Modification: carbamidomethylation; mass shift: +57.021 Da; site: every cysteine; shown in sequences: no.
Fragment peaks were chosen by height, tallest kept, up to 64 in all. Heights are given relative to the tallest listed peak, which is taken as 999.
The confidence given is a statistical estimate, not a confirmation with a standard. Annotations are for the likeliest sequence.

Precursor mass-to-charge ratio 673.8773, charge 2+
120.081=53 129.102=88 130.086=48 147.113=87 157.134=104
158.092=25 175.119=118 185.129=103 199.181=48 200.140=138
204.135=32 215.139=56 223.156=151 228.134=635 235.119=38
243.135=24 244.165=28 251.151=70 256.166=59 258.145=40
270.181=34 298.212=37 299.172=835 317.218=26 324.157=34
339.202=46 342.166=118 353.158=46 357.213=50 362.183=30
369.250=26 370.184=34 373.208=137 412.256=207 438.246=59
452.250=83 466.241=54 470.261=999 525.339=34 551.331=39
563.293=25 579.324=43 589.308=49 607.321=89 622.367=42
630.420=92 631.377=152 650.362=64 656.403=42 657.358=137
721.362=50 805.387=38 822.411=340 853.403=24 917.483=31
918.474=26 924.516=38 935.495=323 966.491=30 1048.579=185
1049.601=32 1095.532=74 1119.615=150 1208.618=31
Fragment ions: y1-H2O 129.102, y1-NH3 130.086, y1 147.113, IA-CO internal 157.134, IA internal 185.129, a2 200.140, IT internal 215.139, b2 228.134, HP internal 235.119, y2-H2O 258.145, IAL internal 298.212, b3 299.172, PPE internal 324.157, TNH internal 353.158, y3 373.208, b4 412.256, y4-H2O 452.250, ITNH internal 466.241, y4 470.261, b5 525.339, y5-H2O 589.308, y5 607.321, y6 721.362, y7-NH3 805.387, y7 822.411, y8-H2O 917.483, y8-NH3 918.474, y8 935.495, y9 1048.579, y10 1119.615
Candidates, best first:
1) [Carbamyl]-AIALITNHPPEK - 99%
Elemental formula: C60H99N17O18 | Calculated mass: 1345.7354 Da | Mass error: +3.4 ppm | Bonds covered: 9 of 11 | Source protein: Arylsulfatase B (ARSB, P15848) | Location: 219-230 | Species: Homo sapiens | Order not fixed by the main ion series: A1-I2, P10-E11

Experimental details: The analysed material came from Homo sapiens. Sample details: clinical group: histologically normal; time: fetal; material: brain; extract: basic reversed-phase peptide fractionation; method: basic reversed-phase fractionation, LTQ Orbitrap Elite; fraction: 20. The proteins were cleaved with trypsin. Peptide fragmentation: HCD.